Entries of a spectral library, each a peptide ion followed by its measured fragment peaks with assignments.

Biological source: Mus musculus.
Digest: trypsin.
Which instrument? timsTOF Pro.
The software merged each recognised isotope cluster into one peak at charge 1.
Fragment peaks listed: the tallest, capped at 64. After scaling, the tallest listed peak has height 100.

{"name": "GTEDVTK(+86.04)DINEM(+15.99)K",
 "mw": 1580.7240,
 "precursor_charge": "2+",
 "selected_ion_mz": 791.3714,
 "mz_array": [1584.7271, 1080.5237, 1563.7197, 765.3470, 979.4803, 1579.7891, 502.2143, 537.2368, 817.3989, 799.3831, 1045.5070, 1517.7222, 603.2650, 1545.7095, 1889.8038, 1298.6293, 585.2515, 793.8391, 1179.5872, 1294.6211, 784.3448, 995.9472, 1585.4174, 1579.6403, 774.3589, 755.0116, 680.3301, 648.3171, 1405.6569, 423.1919, 403.1440, 385.1347, 932.4189, 995.4297, 288.1180, 474.2207, 752.3538, 678.3460, 748.3226, 712.3282, 675.8263, 1028.5018, 1063.4976, 789.3880, 1420.7064, 1527.7386, 732.5494, 484.2067, 486.1857, 735.0008, 641.3097, 294.1478, 1102.5079, 405.1837, 877.2217, 1016.5384, 1017.5113, 651.3202, 691.3617, 692.7775, 673.3054, 605.7375, 486.2101, 1062.5165],
 "intensity_array": [100, 78, 60, 57, 41, 27, 26, 25, 24, 22, 16, 15, 14, 10, 10, 9, 9, 8, 8, 8, 8, 8, 7, 7, 7, 7, 5, 5, 5, 5, 5, 5, 5, 4, 4, 4, 4, 4, 4, 4, 4, 4, 4, 4, 4, 4, 4, 3, 3, 3, 3, 3, 3, 3, 3, 3, 3, 3, 3, 3, 3, 3, 3, 3],
 "ion": ["", "y8", "", "y6", "y7", "", "b5", "y4", "b7", "b7-H2O", "b9", "", "b6", "", "", "", "b6-H2O", "", "y9", "y10", "", "", "", "", "", "", "", "", "y11-H2O", "y3", "b4", "b4-H2O", "b8", "", "b3", "a5", "", "", "y6-NH3", "y11++", "", "", "y8-NH3", "", "", "", "", "b5-H2O", "", "", "", "y2", "", "y3-H2O", "", "", "a9", "", "", "", "", "", "", "y8-H2O"]}
Estimated probability: 0.90